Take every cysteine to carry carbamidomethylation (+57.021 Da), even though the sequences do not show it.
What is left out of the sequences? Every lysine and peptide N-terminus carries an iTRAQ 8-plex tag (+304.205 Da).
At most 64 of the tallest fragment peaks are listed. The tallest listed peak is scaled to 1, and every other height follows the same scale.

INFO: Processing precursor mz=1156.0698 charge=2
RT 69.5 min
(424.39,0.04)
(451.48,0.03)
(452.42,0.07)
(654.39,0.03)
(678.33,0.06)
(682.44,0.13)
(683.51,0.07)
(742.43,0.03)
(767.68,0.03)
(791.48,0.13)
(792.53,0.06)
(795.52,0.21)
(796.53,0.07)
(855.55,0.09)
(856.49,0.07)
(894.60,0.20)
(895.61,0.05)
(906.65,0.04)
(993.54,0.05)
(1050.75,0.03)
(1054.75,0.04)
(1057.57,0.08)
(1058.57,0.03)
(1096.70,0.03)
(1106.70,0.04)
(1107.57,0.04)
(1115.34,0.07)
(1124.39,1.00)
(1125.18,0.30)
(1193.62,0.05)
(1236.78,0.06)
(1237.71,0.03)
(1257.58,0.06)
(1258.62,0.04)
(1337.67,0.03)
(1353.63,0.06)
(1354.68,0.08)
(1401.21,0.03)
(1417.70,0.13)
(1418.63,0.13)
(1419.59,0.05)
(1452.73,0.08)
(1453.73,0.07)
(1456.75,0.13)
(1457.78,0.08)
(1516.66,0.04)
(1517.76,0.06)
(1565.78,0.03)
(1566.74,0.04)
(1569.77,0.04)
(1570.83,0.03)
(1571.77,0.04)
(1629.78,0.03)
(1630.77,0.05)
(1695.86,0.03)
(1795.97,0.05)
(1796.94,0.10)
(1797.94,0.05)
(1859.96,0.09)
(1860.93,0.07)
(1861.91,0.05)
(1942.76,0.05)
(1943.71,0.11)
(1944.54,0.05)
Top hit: FTELVCSLSDIYQM[+15.9949]ER
Match probability: 99%
Precursor error: +3.1 ppm
Explained intensity: 40%
Bond coverage: 8 of 15
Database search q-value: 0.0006
Observed mass: 2310.125 Da
Fragment annotation: 795.52 b4 | 894.60 b5 | 682.44 b3 | 1418.63 y11 M+1 | 1456.75 b10 | 1417.70 y11 | 1859.96 y15 | 855.55 y6 | 1457.78 b10 M+1 | 1057.57 y8 | 796.53 b4 M+1 | 452.42 b1 | 683.51 b3 M+1 | 1236.78 b8-H2O | 1257.58 y10 | 895.61 b5 M+1 | 1258.62 y10 M+1 | 1054.75 b6 | 1569.77 b11 | 424.39 a1 | 1516.66 y12 | 1629.78 y13 | 1237.71 b8-H2O M+1 | 742.43 y5 | 1058.57 y8 M+1 | 767.68 a4 | 1570.83 b11 M+1 | 654.39 a3

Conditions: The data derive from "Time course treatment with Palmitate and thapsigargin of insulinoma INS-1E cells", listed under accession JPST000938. Origin (species): Rattus rattus. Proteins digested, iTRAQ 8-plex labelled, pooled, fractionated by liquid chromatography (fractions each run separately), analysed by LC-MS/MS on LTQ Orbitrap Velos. Sample details: material: INS-1E insulinoma cells; strain: INS-1E. Protein cleavage by trypsin. Measured on LTQ Orbitrap Velos (CID). Fragment m/z values are accurate only to about 0.5.